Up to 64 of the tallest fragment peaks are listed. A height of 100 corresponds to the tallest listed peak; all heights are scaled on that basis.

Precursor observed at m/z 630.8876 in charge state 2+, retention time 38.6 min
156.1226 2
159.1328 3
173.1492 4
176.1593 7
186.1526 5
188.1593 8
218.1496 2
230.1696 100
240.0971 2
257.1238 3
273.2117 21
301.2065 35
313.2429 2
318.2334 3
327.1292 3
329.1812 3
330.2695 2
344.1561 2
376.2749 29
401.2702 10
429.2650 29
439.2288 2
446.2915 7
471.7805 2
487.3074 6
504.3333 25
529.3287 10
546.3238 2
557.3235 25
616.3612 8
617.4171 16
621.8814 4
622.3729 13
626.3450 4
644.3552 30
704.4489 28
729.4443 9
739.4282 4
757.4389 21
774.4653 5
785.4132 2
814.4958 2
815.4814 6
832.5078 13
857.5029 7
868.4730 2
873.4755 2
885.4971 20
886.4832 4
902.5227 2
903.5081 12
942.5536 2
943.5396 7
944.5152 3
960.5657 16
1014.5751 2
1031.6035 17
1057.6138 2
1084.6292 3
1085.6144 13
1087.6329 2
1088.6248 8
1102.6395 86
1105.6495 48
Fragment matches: 376.2749 y1 | 504.3333 y2 | 617.4171 y3 | 704.4489 y4 | 832.5078 y5 | 960.5657 y6 | 301.2065 b1 | 429.2650 b2 | 557.3235 b3 | 644.3552 b4 | 757.4389 b5 | 885.4971 b6 | 487.3074 y2-NH3 | 814.4958 y5-H2O | 815.4814 y5-NH3 | 942.5536 y6-H2O | 943.5396 y6-NH3 | 471.7805 y6-H2O^2 | 626.3450 b4-H2O | 739.4282 b5-H2O | 868.4730 b6-NH3 | 273.2117 a1 | 401.2702 a2 | 529.3287 a3 | 616.3612 a4 | 729.4443 a5 | 857.5029 a6 | 621.8814 precursor-H2O^2 | 622.3729 precursor-NH3^2 | 257.1238 internal-QQ | 329.1812 internal-QSL | 344.1561 internal-QQS | 230.1696 intact tag
Leading candidate: [TMT6plex]-AQQSLQK[TMT6plex]
Match probability: 99%
PTMs: a TMT 6/10/11-plex tag on the N-terminus and a TMT 6/10/11-plex tag on K7
Monoisotopic mass: 1259.7603 Da
Mass error: +0.3 ppm
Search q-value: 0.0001

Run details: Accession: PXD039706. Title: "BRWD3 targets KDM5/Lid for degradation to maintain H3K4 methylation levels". Origin (species): Drosophila melanogaster. 18-24 h embryos lysed in NP40 buffer; anti-HA magnetic bead IP; methanol/chloroform precipitation, trypsin digestion, TMT10plex labelling, pooled; MudPIT (C18/SCX) nanoLC-MS/MS with data-dependent HCD on Orbitrap. Conditions of this sample: material: embryos; time: 18-24 h after egg laying; extract: anti-HA immunoprecipitation; mixed conditions: BRWD3-HA IP and Oregon-R control IP, 3 replicates each. Digested with trypsin. The instrument was Orbitrap Fusion, and the fragmentation method was HCD.